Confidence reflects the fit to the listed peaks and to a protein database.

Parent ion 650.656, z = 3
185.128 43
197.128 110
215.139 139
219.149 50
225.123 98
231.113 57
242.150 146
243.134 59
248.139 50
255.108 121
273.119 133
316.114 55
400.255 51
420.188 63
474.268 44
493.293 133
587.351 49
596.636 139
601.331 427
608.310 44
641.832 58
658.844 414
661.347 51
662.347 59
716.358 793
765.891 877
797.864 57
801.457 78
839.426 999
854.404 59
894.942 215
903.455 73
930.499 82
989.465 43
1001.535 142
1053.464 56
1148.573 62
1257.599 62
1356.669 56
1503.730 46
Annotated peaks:
y4+	474.268
y5+ +L	587.351
y8++ +LRE	493.293
y10++ +SE	601.331
y11++ +D	658.844
y12++ +D	716.358
y13++ +V	765.891
y14++ +F	839.426
y15++ +Q	903.455
b3+ +GSQ	273.119
b4+ +F	420.188
y15-NH3++	894.942
b3-H2O+	255.108
int(LA)	185.128
int(EL-CO)	215.139
int(EL-H2O)	225.123
int(EL)	243.134
Possible identities:
  GSQFVDDSELRELAIDR (prob. 99%)
Modified residues: none
Explained intensity: 74%
Bond coverage: 9 of 16
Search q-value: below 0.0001
Source protein: Deoxyhypusine synthase-like protein (CT0011, Q8KGF7)
Position in protein: 113-129
Protein's organism: Chlorobaculum tepidum
Order not shown by the fragments: G1-S2, S8-E9, L10-E12, A14-R17
Probable co-eluting peptide: LQIDEAMM[Oxidation]AEAEALKNR, charge 3, m/z 650.32; its peaks: b2+ 242.150, y7+ 801.457, y8+ 930.499, y9+ 1001.535, y10+ 1148.573

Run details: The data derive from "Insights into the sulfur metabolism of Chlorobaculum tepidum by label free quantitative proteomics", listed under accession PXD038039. organism=Chlorobaculum tepidum TLS. Experimental condition: material: whole cell lysate; time: 40 hours post incubation. Digestion of the proteins employed trypsin. How were the ions fragmented? By HCD.